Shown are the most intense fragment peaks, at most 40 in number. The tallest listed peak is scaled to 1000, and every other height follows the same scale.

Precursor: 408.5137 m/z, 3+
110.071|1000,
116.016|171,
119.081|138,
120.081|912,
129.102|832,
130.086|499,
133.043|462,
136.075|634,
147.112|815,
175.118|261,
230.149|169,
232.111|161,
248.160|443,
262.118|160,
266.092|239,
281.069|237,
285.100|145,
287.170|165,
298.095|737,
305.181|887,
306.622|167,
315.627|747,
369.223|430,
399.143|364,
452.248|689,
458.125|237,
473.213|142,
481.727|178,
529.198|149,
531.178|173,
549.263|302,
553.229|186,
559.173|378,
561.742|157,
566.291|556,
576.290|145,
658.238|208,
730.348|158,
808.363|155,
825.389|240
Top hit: TC(+57.02)HC(+57.02)VNFGTK 99%
Error: -2.5 ppm
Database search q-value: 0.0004
Protein: Cysteine and glycine-rich protein 1-like (LOC116306377, A0A6P8IYN5)
Residues: 66-75
Order taken from the database: none
Fragment annotation:
mz,ion
110.07,immonium H
120.08,immonium F
305.18,y3
129.10,y1-H2O
147.11,y1
298.10,internal C(+57.02)H
452.25,y4
566.29,y5
130.09,y1-NH3
133.04,immonium C(cam)
248.16,y2
559.17,b4
399.14,b3
549.26,y5-NH3
825.39,y7
458.13,internal C(+57.02)HC(+57.02)
658.24,b5
553.23,y9-NH3++
481.73,y8++
531.18,a4
230.15,y2-H2O
287.17,y3-H2O
262.12,internal NF
561.74,y9++
808.36,y7-NH3
473.21,y8-NH3++

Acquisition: The biological source of the sample is Actinia fragacea. Sample details: extract: SDT buffer protein extract, trypsin digest. The proteins had been digested by trypsin. Fragment spectra were generated by HCD and measured on Q Exactive HF.